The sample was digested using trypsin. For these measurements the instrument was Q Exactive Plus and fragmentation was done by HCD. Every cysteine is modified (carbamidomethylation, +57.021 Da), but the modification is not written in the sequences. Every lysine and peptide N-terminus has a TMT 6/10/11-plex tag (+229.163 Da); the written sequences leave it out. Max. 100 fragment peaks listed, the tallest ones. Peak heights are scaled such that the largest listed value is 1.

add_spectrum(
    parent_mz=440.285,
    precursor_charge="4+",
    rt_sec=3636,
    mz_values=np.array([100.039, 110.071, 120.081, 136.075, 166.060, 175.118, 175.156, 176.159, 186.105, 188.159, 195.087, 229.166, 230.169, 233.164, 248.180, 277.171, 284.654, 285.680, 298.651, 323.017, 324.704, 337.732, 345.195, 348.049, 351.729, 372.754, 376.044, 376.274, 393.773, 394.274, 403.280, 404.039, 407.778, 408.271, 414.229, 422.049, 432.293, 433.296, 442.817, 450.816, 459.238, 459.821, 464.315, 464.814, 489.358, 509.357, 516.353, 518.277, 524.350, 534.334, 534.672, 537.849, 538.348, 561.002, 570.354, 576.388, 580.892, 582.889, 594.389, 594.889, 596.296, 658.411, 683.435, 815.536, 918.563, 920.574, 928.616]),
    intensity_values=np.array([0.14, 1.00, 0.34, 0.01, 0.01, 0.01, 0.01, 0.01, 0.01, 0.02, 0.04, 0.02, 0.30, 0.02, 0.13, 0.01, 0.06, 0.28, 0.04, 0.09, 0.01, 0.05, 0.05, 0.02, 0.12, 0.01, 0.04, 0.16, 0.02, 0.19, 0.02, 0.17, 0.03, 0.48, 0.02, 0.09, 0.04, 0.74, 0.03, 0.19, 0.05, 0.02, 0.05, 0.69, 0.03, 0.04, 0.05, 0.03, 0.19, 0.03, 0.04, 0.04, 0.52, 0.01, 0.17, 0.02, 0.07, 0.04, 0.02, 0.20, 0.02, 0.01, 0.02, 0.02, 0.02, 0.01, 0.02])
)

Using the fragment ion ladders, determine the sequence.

At charge 4+, a precursor m/z of 440.285 gives a neutral mass of 1757.111 Da.

y ions, from the C-terminus, starting at water plus a proton (19.018):
y1 376.274: +357.256 = K(+229.16)
y2 433.296: +57.022 = G
y3 570.354: +137.058 = H
y4 683.435: +113.081 = L/I
Delta mass, final y ion to intact peptide (MH+): 1074.68 = a gap, left open

b ions: N-terminus first, starting mass one proton (1.007):
b1 345.195: +344.188 = D with the terminal +229.16
b3 815.536: +470.341 = tentatively K(+229.16) + L/I, order unknown
b4 928.616: +113.080 = L/I

Across the two ladders, b 928.616 to the complement of y 683.435: 147.07 = F

So far the sequence reads D(470.341 Da)LFLHGK, with masses in place of the unread parts. Read L as L or I.

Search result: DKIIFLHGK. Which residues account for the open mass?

K(tmt)I weighs 470.342, for the gap of 470.341.
Total: 1757.117 Da calculated, 1757.111 Da from the precursor.

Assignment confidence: 99%
Fragment ions: 110.071 -> H immonium, 120.081 -> F immonium, 195.087 -> int. HG, 230.169 -> cleaved tag, 277.171 -> y3-NH3++, 285.680 -> y3++, 345.195 -> b1, 351.729 -> b2++, 376.274 -> y1, 408.271 -> b3++, 433.296 -> y2, 464.814 -> b4++, 538.348 -> b5++, 570.354 -> y3, 594.889 -> b6++, 683.435 -> y4, 815.536 -> b3, 928.616 -> b4